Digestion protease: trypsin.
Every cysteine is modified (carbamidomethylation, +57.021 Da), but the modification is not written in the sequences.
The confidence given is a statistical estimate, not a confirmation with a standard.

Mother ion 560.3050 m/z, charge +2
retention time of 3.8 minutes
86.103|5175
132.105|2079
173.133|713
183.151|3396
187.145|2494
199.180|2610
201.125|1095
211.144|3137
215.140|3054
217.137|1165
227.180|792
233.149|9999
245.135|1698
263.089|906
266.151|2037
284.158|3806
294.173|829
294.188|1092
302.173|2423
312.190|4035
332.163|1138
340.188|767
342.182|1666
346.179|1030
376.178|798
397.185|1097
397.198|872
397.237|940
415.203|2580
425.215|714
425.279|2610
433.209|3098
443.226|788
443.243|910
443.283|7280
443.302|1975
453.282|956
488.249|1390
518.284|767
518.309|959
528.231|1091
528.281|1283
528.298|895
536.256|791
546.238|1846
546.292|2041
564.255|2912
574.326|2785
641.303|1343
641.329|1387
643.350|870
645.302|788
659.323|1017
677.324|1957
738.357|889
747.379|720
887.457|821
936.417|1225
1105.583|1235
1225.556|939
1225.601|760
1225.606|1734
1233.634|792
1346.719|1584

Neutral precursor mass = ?
1118.595 Da, the result of (m/z minus 1.00728) times 2.

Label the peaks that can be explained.
y2 +TL = 233.149; y4 +PI = 443.283; y5 +M = 574.326; b2 +IS = 201.125; b3 +T = 302.173; b5 +LM = 546.292; b6 +M = 677.324; b8 +PI = 887.457; y2-H2O = 215.140; y4-H2O = 425.279; b3-H2O = 284.158; b4-H2O = 397.237; b5-H2O = 528.281; b6-H2O = 659.323; int PIT = 312.190; int MPI = 342.182; int TLM = 346.179; int STLM = 433.209

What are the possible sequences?
1. ISTLMMPITL: 98%

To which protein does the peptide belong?
Beta sliding clamp (dnaN, O25242, Helicobacter pylori), residues 365 to 374.

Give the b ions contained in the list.
b2, b3, b5, b6 and b8.